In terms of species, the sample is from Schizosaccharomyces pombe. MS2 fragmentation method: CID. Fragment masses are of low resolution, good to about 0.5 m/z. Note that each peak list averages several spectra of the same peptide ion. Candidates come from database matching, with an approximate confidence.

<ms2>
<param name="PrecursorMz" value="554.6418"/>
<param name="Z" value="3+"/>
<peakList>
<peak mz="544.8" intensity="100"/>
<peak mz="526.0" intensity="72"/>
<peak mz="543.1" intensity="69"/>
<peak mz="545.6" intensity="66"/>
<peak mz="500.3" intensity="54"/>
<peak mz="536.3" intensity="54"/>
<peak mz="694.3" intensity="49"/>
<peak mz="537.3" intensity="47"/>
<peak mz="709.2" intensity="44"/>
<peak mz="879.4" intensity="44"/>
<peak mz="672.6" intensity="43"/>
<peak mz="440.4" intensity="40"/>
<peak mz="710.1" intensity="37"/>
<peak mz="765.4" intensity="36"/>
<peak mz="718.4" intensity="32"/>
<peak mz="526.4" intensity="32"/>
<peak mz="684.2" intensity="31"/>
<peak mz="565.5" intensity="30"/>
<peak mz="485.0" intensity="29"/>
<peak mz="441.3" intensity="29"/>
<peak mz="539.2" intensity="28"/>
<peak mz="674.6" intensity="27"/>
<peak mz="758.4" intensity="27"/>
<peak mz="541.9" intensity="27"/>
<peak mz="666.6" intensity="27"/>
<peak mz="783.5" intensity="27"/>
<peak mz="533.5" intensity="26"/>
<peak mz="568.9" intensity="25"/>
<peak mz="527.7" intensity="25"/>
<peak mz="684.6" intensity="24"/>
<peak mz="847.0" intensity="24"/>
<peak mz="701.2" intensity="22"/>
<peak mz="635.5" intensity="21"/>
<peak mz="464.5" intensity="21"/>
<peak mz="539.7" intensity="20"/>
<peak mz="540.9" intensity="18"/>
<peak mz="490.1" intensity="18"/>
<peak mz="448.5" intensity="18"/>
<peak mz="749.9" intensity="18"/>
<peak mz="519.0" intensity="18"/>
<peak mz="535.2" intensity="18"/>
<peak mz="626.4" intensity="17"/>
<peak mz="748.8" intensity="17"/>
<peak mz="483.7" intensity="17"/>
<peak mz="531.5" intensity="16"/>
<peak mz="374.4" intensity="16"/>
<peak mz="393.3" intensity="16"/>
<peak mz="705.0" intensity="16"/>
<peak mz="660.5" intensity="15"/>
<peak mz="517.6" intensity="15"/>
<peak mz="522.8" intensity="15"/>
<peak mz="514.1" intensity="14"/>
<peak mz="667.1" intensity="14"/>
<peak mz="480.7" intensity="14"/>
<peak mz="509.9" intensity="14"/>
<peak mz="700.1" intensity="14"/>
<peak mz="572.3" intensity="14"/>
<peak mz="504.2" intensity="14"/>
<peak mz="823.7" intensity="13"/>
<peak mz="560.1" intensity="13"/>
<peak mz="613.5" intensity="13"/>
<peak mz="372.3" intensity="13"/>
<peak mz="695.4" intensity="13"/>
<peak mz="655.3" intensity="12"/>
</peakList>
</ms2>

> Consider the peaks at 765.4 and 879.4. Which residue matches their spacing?
The distance between the peaks is 114.0, which fits the residue mass of asparagine (N), 114.0.

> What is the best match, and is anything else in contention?
LLEGLSAVNAETAFVK
ID confidence: 0.99
Also possible: nothing close

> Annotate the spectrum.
[(694.3, "y6"), (709.2, "b14++"), (879.4, "y8"), (440.4, "y8++"), (765.4, "y7"), (718.4, "y14++"), (526.4, "b5"), (684.2, "b7"), (485.0, "b10++"), (758.4, "b15++"), (783.5, "b8"), (568.9, "y11++"), (635.5, "b13++"), (393.3, "y3"), (695.4, "y6 13C")]